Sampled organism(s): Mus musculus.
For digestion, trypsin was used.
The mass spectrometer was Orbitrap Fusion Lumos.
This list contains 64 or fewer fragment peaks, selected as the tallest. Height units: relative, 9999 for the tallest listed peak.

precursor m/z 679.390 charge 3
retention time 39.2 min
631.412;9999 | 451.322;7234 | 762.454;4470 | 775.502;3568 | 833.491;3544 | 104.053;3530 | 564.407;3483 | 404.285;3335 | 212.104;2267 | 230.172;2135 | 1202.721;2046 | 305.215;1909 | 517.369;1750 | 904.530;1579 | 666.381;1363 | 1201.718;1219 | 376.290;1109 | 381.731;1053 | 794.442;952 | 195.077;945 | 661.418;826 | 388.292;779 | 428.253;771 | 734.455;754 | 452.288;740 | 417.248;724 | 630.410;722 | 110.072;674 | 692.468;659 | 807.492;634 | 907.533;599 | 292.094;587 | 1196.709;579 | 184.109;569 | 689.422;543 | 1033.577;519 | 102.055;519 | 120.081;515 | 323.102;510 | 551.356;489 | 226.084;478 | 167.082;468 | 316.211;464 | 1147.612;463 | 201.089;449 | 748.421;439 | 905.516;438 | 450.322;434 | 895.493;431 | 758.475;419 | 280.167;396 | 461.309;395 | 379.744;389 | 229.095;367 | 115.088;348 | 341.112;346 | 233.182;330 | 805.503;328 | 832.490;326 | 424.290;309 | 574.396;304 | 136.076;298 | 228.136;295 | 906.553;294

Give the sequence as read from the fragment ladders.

Since the precursor at m/z 679.390 has charge 3+, its neutral mass is 2035.148 Da.

y ions, from the C-terminus, starting at water plus a proton (19.018):
y1 451.322: +432.304 = K(+304.21)
y2 564.407: +113.085 = L/I
y4 775.502: +211.095 = possibly N + P
Delta mass, final y ion to intact peptide (MH+): 1260.65 = a gap, left open

In the b series, reading runs from the N-terminus and begins at a proton (1.007):
b1 404.285: +403.278 = V with the terminal +304.21
b2 517.369: +113.084 = L/I
b3 631.412: +114.043 = N
b4 762.454: +131.042 = M
b5 833.491: +71.037 = A
b6 904.530: +71.039 = A
b7 1033.577: +129.047 = E
b8 1147.612: +114.035 = N

From b 1147.612, y 775.502 and the neutral mass: 114.05 = N

That gives [TMTpro]-VLNMAAENN<gap 211.095>LK[TMTpro]; these steps do not settle the rest. Any L could be I.

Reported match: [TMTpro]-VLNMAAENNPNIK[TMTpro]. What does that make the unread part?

211.095 Da is PN, whose residues add up to 211.096.
Its calculated mass is 2035.138 Da, and the precursor gives 2035.148.

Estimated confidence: 99%
Interpreted peaks: y1 (451.322), y2 (564.407), y4 (775.502), b1 (404.285), b2 (517.369), b3 (631.412), b4 (762.454), b5 (833.491), b6 (904.530), b7 (1033.577), b8 (1147.612), y3-17 (661.418), y4-17 (758.475), y4-17^2 (379.744), a1 (376.290), a4 (734.455), int. NP-28 (184.109), int. AE (201.089), int. NP (212.104), int. LN (228.136), int. NN (229.095), E immonium (102.055), M immonium (104.053), cleaved tag (305.215)